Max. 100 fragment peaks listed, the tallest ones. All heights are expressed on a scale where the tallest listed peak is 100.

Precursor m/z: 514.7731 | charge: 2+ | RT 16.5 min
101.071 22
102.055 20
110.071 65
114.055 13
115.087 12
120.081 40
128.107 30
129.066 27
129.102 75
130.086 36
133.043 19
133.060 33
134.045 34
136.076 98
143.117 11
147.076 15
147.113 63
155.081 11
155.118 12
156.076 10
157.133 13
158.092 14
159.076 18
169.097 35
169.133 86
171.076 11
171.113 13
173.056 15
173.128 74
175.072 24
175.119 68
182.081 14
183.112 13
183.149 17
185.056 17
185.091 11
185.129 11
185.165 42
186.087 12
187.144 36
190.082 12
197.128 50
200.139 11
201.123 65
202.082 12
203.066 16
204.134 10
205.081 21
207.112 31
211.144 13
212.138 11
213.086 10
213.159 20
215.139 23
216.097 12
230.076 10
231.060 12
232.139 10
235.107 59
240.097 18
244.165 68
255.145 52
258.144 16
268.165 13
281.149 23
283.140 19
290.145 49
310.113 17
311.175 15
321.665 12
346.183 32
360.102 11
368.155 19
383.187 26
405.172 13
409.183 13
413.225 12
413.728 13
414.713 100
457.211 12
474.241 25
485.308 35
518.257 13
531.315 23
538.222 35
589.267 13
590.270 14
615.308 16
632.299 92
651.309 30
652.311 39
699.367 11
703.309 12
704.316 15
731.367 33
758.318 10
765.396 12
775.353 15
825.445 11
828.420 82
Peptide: VTPVNIDDR - secure, 99%
Molecular formula: C43H73N13O16
Precursor error: +1.8 ppm
Matched intensity: 23%
Backbone bonds with an ion: 7 of 8
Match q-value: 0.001
Order taken from the database: V1-T2
Ions assigned:
* 158.092 = y(1)-NH3
* 173.128 = a(2)
* 175.119 = y(1)
* 183.112 = b(2)-H2O
* 201.123 = b(2)
* 290.145 = y(2)
* 405.172 = y(3)
* 414.713 = y(7) 2+
* 518.257 = y(4)
* 632.299 = y(5)
* 731.367 = y(6)
* 828.420 = y(7)

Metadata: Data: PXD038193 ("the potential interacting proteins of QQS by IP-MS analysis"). Material from Arabidopsis thaliana was analysed. The proteins were cleaved with trypsin. Instrument and fragmentation method: LTQ, HCD.